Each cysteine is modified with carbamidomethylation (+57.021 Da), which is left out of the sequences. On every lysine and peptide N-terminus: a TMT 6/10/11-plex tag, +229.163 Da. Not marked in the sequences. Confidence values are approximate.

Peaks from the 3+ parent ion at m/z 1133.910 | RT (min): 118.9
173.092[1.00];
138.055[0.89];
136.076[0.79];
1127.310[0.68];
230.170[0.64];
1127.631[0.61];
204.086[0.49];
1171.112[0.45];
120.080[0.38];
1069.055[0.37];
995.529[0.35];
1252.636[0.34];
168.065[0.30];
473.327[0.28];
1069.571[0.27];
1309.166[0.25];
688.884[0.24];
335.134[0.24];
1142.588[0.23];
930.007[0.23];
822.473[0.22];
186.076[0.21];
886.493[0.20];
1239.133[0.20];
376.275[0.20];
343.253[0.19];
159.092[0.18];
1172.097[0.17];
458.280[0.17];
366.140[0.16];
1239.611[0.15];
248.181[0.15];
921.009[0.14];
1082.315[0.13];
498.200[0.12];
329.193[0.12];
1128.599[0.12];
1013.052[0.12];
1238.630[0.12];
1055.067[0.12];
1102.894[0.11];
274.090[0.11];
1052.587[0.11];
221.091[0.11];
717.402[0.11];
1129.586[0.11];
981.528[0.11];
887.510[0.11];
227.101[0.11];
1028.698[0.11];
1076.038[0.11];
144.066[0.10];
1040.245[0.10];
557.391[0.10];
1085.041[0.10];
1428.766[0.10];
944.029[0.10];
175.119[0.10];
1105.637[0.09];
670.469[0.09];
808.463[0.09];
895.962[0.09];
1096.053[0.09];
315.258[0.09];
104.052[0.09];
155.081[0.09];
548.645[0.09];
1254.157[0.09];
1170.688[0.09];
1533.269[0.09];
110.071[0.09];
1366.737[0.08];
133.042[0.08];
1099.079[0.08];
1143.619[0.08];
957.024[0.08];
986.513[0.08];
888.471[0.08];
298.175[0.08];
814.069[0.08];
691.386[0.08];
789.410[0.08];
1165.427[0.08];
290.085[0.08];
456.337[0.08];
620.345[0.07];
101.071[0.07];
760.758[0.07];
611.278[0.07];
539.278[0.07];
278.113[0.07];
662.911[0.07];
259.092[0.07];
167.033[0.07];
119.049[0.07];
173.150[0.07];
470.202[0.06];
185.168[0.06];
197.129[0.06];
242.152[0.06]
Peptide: LDTTETEKGPIQSMFFGYLLYGNYPG
Probability: 99%
Theoretical neutral mass: 3398.7150 Da | Bonds covered: 15 of 25 | Neutral mass: 3398.708 Da | Order not fixed by the main ion series: T3-E5, T6-K8, P10-I11, L20-Y24, P25-G26
Assignments:
101.071	immonium Q
104.052	immonium M
120.080	immonium F
136.076	immonium Y
155.081	y2-H2O
173.092	y2
230.170	whole tag
315.258	a1
335.134	internal YGN
343.253	b1
458.280	b2
498.200	internal YGNY
688.884	b8 2+
717.402	b9 2+
789.410	b5
822.473	b11 2+
886.493	b12 2+
921.009	b13-H2O 2+
930.007	b13 2+
986.513	b14-H2O 2+
995.529	b14 2+
1069.055	b15 2+
1142.588	b16 2+
1171.112	b17 2+
1252.636	b18 2+
1309.166	b19 2+

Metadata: Material from Bos taurus was analysed. Recorded for this sample: material: serum; time: 12-24 h after calving; mixed groups: retained placenta and physiologic puerperium samples plus pooled internal standard. Digestion of the proteins employed trypsin. Data acquired on Q Exactive.